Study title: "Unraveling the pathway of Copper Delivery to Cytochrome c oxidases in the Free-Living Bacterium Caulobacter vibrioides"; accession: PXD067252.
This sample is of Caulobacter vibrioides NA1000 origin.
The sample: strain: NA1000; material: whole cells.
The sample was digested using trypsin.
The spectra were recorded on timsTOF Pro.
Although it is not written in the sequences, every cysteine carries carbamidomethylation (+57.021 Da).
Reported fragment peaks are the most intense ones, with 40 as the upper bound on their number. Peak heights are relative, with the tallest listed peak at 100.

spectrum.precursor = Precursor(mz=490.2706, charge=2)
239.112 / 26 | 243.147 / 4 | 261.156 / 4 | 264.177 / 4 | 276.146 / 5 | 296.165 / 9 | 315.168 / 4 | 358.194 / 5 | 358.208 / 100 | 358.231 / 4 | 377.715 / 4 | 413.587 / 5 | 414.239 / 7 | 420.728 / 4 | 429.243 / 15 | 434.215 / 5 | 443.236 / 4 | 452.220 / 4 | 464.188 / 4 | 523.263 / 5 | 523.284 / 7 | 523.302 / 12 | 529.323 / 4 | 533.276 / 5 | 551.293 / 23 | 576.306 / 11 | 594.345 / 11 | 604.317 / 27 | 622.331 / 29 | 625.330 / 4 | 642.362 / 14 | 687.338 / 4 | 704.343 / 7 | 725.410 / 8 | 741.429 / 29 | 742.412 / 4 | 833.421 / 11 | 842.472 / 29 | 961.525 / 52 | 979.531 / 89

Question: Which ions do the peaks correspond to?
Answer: y(3) +GGK = 261.156, y(4) +P = 358.208, y(5) +A = 429.243, y(7) +NV = 642.362, y(8) +V = 741.429, y(9) +T = 842.472, b(2) +HT = 239.112, b(4) +VN = 452.220, b(5) +V = 551.293, b(5) 2+ = 276.146, b(6) +A = 622.331, b(9) +PGG = 833.421, y(3)-H2O = 243.147, y(7)-NH3 = 625.330, b(4)-H2O = 434.215, b(5)-H2O = 533.276, b(6)-H2O = 604.317, prec = 979.531, internal-TVN = 315.168

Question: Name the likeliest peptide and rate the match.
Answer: HTVNVAPGGK, firm, 99%

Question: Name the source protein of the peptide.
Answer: Multicopper oxidase PcoA (CCNA_01015, A0A0H3C598), residues 511 to 520.

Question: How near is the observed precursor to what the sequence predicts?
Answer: Theory gives m/z 490.2696; the error is then +2.0 ppm.

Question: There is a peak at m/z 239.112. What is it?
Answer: You are looking at b(2) at m/z 239.112, which corresponds to the first 2 residues (HT), charge 1+.